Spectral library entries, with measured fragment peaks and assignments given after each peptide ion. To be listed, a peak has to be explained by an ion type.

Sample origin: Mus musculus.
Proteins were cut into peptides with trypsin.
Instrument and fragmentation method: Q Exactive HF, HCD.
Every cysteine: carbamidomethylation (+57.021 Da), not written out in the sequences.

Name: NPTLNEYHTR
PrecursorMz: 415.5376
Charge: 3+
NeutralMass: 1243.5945
mz_array: [932.458, 819.374, 802.351, 705.332, 576.290, 466.730, 413.224, 410.191, 401.677, 377.525, 344.165, 288.648, 276.166, 212.103, 207.116, 195.076, 175.119, 158.092]
intensity_array: [0.10, 0.52, 0.09, 0.25, 0.42, 0.15, 0.70, 0.49, 0.25, 0.20, 0.22, 0.27, 0.44, 0.12, 0.35, 0.11, 1.00, 0.10]
annotation: ["y(7)+", "y(6)+", "y(6)-NH3+", "y(5)+", "y(4)+", "y(7)++", "y(3)+", "y(6)++", "y(6)-NH3++", "y(9)+++", "y(5)-H2O++", "y(4)++", "y(2)+", "b(2)+", "y(3)++", "b(2)-NH3+", "y(1)+", "y(1)-NH3+"]
Match probability: 99%

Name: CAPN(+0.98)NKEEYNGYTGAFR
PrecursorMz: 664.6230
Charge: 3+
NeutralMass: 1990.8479
mz_array: [1434.657, 1306.566, 1289.547, 1177.524, 1048.479, 1031.460, 885.418, 880.898, 872.388, 871.891, 868.392, 832.370, 823.863, 774.856, 771.377, 766.345, 717.834, 714.354, 713.310, 587.597, 584.267, 551.294, 455.224, 450.246, 393.224, 327.129, 322.187, 305.160, 243.145, 232.075, 213.087, 204.080, 175.119, 158.092]
intensity_array: [0.05, 0.18, 0.03, 0.18, 0.16, 0.02, 0.18, 0.56, 0.14, 0.07, 0.03, 0.12, 0.05, 0.13, 0.30, 0.05, 0.05, 0.11, 0.06, 0.05, 0.03, 0.32, 0.08, 0.21, 0.03, 0.09, 0.07, 0.02, 0.03, 0.33, 0.04, 1.00, 0.16, 0.03]
annotation: ["y(12)+", "y(11)+", "y(11)-NH3+", "y(10)+", "y(9)+", "y(9)-NH3+", "y(8)+", "y(15)++", "y(15)-NH3++", "y(15)-H2O++", "y(8)-NH3+", "y(14)++", "y(14)-NH3++", "y(13)++", "y(7)+", "y(13)-NH3++", "y(12)++", "y(6)+", "int PN(+0.98)NKEE", "y(15)+++", "int PN(+0.98)NKE", "y(5)+", "int PN(+0.98)NK", "y(4)+", "y(3)+", "int PN(+0.98)N", "y(2)+", "y(2)-NH3+", "int NK", "b(2)+", "int PN(+0.98)", "a(2)+", "y(1)+", "y(1)-NH3+"]
Match probability: 95%

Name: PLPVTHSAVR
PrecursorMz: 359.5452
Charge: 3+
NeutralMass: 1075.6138
mz_array: [670.365, 569.314, 433.745, 432.256, 335.685, 211.144, 183.149, 175.120]
intensity_array: [1.00, 0.36, 0.58, 0.56, 0.29, 0.41, 1.00, 0.88]
annotation: ["y(6)+", "y(5)+", "y(8)++", "y(4)+", "y(6)++", "b(2)+", "a(2)+", "y(1)+"]
Match probability: 99%